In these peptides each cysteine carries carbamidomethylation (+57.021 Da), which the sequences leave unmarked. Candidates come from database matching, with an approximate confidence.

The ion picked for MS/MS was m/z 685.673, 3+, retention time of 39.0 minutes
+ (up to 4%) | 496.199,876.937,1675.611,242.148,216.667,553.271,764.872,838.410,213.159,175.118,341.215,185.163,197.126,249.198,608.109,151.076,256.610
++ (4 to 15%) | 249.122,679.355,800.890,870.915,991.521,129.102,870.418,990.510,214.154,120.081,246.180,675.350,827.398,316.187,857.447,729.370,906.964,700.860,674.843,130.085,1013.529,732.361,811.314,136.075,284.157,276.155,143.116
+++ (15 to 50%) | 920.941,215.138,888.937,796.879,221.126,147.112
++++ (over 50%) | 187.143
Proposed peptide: TITFEDTGIGM(ox)NREDLVK
Confidence: high
Close rivals: none close
Modified residues: oxidation on M11
Theoretical neutral mass: 2053.9990 Da
Share of listed intensity explained: 70%
Backbone bonds with an ion: 7 of 17
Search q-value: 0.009
Residues whose order the peaks leave open: T1-I2, T7-L16
Ions assigned: 187.143 is a2; 920.941 is y16^2+; 215.138 is b2; 888.937 is y16-CH4SO^2+; 796.879 is y14^2+; 221.126 is internal TF-CO; 147.112 is y1; 249.122 is internal TF; 870.915 is y15^2+ iso1; 129.102 is y1-H2O; 870.418 is y15^2+; 120.081 is immonium F; 246.180 is y2; 675.350 is y12^2+ iso1; 316.187 is b3; 674.843 is y12^2+; 130.085 is y1-NH3; 1013.529 is y9-CH4SO; 732.361 is y13^2+; 838.410 is y15-CH4SO^2+; 213.159 is internal LV; 185.163 is internal LV-CO; 197.126 is b2-H2O

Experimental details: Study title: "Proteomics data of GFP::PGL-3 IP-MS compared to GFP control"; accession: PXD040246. The origin of the sample is Caenorhabditis elegans. Digestion protease: trypsin. For these measurements the instrument was Orbitrap Exploris 480 and fragmentation was done by HCD.